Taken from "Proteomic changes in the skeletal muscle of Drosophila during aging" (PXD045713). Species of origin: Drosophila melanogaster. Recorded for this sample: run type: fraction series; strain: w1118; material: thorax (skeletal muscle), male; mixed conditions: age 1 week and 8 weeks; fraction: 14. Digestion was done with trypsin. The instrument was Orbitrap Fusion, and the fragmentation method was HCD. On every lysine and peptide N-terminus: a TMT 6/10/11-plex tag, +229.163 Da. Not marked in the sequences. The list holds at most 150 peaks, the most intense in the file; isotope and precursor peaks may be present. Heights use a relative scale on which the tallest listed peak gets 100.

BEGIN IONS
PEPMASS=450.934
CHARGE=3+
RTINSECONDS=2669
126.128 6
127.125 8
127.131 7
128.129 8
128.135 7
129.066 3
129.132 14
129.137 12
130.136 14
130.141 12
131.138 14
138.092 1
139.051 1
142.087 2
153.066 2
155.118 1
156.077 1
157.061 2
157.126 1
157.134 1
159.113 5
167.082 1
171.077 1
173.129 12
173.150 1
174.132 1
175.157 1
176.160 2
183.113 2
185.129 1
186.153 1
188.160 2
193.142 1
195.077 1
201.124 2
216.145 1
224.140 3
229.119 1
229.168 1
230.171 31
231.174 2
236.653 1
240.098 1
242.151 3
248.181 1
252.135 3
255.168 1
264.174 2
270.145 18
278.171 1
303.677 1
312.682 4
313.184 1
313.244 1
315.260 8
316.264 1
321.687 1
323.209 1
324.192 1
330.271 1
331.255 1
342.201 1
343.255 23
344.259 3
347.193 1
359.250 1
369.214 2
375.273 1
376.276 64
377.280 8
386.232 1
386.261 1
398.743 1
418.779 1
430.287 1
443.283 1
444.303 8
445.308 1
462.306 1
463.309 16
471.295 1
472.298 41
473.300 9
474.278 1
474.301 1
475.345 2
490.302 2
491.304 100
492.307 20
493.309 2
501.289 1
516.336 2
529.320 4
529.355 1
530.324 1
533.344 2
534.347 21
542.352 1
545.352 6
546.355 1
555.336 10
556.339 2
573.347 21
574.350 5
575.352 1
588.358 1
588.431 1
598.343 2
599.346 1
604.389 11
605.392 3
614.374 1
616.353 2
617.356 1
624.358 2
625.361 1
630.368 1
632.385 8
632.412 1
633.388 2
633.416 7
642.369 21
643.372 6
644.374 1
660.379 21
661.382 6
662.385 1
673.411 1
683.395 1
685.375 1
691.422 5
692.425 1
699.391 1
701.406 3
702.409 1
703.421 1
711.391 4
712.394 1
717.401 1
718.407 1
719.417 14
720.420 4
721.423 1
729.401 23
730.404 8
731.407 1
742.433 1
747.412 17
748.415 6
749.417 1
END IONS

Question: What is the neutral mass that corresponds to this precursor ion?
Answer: From (m/z − 1.00728) × 3 we get 1349.780 Da.

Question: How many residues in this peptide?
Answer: It has 8 residues.

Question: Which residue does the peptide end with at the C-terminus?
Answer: K, lysine.

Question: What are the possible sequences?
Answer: LETSSIDK
Confidence: 99%

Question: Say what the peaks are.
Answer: 126.13 is tag reporter, 127.13 is tag reporter, 127.13 is tag reporter, 128.13 is tag reporter, 128.14 is tag reporter, 129.13 is tag reporter, 129.14 is tag reporter, 130.14 is tag reporter, 130.14 is tag reporter, 131.14 is tag reporter, 173.13 is int(SI-28), 174.13 is int(SI-28) isotope, 183.11 is int(SI-18), 201.12 is int(SI), 229.12 is int(ID), 230.17 is cleaved tag, 231.17 is cleaved tag isotope, 315.26 is a(1), 316.26 is a(1) isotope, 343.26 is b(1), 344.26 is b(1) isotope, 359.25 is y(1)-17, 376.28 is y(1), 377.28 is y(1) isotope, 444.30 is a(2), 445.31 is a(2) isotope, 472.30 is b(2), 473.30 is b(2) isotope, 474.28 is y(2)-17, 474.30 is b(2) 2nd isotope, 491.30 is y(2), 492.31 is y(2) isotope, 493.31 is y(2) 2nd isotope, 545.35 is a(3), 546.36 is a(3) isotope, 555.34 is b(3)-18, 556.34 is b(3)-18 isotope, 573.35 is b(3), 574.35 is b(3) isotope, 575.35 is b(3) 2nd isotope, 604.39 is y(3), 605.39 is y(3) isotope, 632.39 is a(4), 633.39 is a(4) isotope, 642.37 is b(4)-18, 643.37 is b(4)-18 isotope, 644.37 is b(4)-18 2nd isotope, 660.38 is b(4), 661.38 is b(4) isotope, 662.39 is b(4) 2nd isotope, 673.41 is y(4)-18, 691.42 is y(4), 692.43 is y(4) isotope, 719.42 is a(5), 720.42 is a(5) isotope, 721.42 is a(5) 2nd isotope, 729.40 is b(5)-18, 730.40 is b(5)-18 isotope, 731.41 is b(5)-18 2nd isotope, 747.41 is b(5), 748.42 is b(5) isotope, 749.42 is b(5) 2nd isotope

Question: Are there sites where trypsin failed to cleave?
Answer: There are none.